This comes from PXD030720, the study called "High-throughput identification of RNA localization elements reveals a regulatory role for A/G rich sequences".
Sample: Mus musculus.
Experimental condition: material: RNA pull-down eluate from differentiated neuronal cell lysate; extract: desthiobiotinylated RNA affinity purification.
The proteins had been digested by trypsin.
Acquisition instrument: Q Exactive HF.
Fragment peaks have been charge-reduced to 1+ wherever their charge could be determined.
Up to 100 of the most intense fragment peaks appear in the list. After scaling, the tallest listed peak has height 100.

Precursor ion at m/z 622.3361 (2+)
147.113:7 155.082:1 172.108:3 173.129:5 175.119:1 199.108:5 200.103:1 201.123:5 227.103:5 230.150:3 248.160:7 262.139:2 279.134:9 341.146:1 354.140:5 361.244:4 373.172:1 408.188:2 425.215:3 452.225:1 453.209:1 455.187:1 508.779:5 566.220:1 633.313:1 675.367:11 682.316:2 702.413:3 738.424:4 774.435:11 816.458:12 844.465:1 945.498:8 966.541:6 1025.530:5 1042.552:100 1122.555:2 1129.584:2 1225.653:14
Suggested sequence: QANGVVGSEAAIK
Match confidence: very likely
Modifications: none | Precursor error: +0.7 ppm | Share of listed intensity explained: 15% | Bonds covered: 4 of 12 | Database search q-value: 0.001 | Source protein: Translocation protein SEC63 homolog (Sec63, Q8VHE0) | Organism: Mus musculus | Observed mass: 1242.658 Da | Order not fixed by the main ion series: Q1-A2, N3-V5, G7-I12
Peak annotations:
| m/z | ion |
|---|---|
| 147.11 | y1 |
| 172.11 | a2 |
| 200.10 | b2 |
| 354.14 | b4-NH3 |
| 452.23 | b5-H2O |
| 453.21 | b5-NH3 |
| 675.37 | y7 |
| 774.44 | y8 |
Probable second peptide in the scan: LSPENNQVLTK, 2+, precursor 621.84. Ions: b2 201.12, y2 248.16, y3 361.24, y6 702.41, y7 816.46, y8 945.50, y9 1042.55, y10 1129.58